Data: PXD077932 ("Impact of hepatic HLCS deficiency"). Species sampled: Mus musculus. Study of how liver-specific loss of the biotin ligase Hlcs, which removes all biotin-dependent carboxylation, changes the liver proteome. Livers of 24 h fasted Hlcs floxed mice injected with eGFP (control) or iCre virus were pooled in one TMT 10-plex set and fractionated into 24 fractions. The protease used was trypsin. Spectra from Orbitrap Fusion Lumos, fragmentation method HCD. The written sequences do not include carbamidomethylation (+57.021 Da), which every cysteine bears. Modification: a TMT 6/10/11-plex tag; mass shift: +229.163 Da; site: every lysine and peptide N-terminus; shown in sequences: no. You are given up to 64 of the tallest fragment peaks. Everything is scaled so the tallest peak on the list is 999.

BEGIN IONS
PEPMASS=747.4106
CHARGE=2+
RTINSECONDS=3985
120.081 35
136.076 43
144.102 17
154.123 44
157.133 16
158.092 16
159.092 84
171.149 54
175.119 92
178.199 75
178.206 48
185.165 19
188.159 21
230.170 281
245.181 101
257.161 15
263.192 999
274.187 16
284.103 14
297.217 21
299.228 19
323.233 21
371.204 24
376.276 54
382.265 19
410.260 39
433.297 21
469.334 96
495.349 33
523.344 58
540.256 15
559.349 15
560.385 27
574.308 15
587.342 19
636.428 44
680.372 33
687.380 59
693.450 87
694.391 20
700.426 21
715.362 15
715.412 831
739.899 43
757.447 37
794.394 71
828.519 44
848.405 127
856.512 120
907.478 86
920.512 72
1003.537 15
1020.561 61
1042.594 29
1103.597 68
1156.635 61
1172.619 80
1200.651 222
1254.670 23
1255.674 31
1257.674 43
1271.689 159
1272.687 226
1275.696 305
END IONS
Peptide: PM[+15.9949]ILGYWNVR
Probability: 90%
Formula: C67[13C]4H109N16[15N]O16S
Bond coverage: 7 of 9
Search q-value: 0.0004
Species: Mus musculus
Precursor neutral mass: 1492.807 Da
Residues whose order the peaks leave open: P1-M2, W7-N8
Identified fragments: immonium Y at 136.076, y1-NH3 at 158.092, immonium W at 159.092, y1 at 175.119, whole tag at 230.170, y2-NH3 at 257.161, y2 at 274.187, a1 at 299.228, y3-NH3 at 371.204, b2-CH4SO at 410.260, b3-CH4SO at 523.344, a3 at 559.349, y4 at 574.308, b3 at 587.342, b4-CH4SO at 636.428, b5-CH4SO at 693.450, b4 at 700.426, precursor-CH4SO++ at 715.412, b5 at 757.447, y6 at 794.394, b6-CH4SO at 856.512, y7 at 907.478, b6 at 920.512, y8-NH3 at 1003.537, y8 at 1020.561, b7-CH4SO at 1042.594, y9-CH4SO at 1103.597, b8-CH4SO at 1156.635